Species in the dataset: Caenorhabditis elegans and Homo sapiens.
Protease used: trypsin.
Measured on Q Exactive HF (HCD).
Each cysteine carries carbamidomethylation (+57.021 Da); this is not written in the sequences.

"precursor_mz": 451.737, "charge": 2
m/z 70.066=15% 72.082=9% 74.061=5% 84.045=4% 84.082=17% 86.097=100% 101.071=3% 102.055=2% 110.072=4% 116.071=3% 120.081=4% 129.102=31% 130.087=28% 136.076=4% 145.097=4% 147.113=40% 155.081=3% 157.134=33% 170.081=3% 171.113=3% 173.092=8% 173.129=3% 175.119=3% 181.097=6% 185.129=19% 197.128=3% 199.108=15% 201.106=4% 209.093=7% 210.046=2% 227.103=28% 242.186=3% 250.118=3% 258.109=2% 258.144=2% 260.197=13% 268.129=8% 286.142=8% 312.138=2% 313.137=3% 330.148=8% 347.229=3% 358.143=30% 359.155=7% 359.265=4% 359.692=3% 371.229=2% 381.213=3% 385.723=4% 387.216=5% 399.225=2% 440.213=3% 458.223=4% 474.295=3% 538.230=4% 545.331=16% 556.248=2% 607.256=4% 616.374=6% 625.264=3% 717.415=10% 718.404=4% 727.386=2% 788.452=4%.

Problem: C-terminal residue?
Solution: Lysine [K].

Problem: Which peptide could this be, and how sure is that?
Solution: {"(ac)-M(ox)PATPSLK": "confident"}

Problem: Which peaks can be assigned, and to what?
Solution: 147.113 (y1); 260.197 (y2); 347.229 (y3); 545.331 (y5); 616.374 (y6); 358.143 (b3); 556.248 (b5); 129.102 (y1-H2O); 130.087 (y1-NH3); 242.186 (y2-H2O); 538.230 (b5-H2O); 625.264 (b6-H2O); 330.148 (a3); 145.097 (int(AT-CO)); 155.081 (int(AT-H2O)); 171.113 (int(TP-CO)); 173.092 (int(AT)); 181.097 (int(TP-H2O)); 199.108 (int(TP)); 268.129 (int(TPS-H2O)); 286.142 (int(TPS)); 399.225 (int(TPSL)); 70.066 (P immonium); 74.061 (T immonium); 84.082 (K-NH3 immonium); 86.097 (L/I immonium)
Further peaks fit a co-eluting peptide: LATAADVLK (2+, m/z 451.27): 185.129 (b2); 359.265 (y3); 474.295 (y4); 717.415 (y7); 788.452 (y8)